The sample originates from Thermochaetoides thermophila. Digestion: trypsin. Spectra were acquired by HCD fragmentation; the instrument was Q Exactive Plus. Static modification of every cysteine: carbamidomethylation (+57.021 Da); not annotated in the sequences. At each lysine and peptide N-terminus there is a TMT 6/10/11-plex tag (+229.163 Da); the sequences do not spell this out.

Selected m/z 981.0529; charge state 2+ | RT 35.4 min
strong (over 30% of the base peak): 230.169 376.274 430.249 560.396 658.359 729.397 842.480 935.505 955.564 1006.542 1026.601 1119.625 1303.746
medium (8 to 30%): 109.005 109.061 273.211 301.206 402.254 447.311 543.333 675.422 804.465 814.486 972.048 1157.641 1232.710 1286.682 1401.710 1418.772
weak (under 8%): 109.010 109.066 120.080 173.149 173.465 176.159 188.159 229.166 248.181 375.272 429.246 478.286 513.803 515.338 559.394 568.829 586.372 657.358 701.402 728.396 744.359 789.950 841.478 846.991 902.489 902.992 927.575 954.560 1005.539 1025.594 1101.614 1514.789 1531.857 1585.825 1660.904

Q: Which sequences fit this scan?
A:
- AELDALLAMEDLAK (almost certain, 99%)

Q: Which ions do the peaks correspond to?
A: 658.36 = b4 | 842.48 = b6 | 560.40 = y3 | 955.56 = b7 | 729.40 = b5 | 1006.54 = y7 | 230.17 = intact tag | 376.27 = y1 | 1026.60 = b8 | 430.25 = b2 | 1119.63 = y8 | 1303.75 = y10 | 935.51 = y6 | 447.31 = y2 | 1401.71 = b11 | 675.42 = y4 | 543.33 = b3 | 972.05 = prec-H2O^2 | 301.21 = b1 | 804.47 = y5 | 1232.71 = y9 | 1418.77 = y11 | 814.49 = a6 | 1157.64 = b9 | 273.21 = a1 | 1286.68 = b10 | 402.25 = a2 | 515.34 = a3 | 1531.86 = y12 | 1514.79 = b12 | 927.58 = a7 | 701.40 = a5 | 1585.83 = b13 | 1101.61 = y8-H2O | 1660.90 = y13

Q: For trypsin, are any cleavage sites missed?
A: Missed sites: 0.

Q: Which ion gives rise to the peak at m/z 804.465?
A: Ion y5 is the peak at m/z 804.465: the last 5 residues (EDLAK), charge 1+.

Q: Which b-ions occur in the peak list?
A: b1, b2, b3, b4, b5, b6, b7, b8, b9, b10, b11, b12 and b13.

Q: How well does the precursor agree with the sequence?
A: Calculated m/z: 981.0551; error: -2.2 ppm.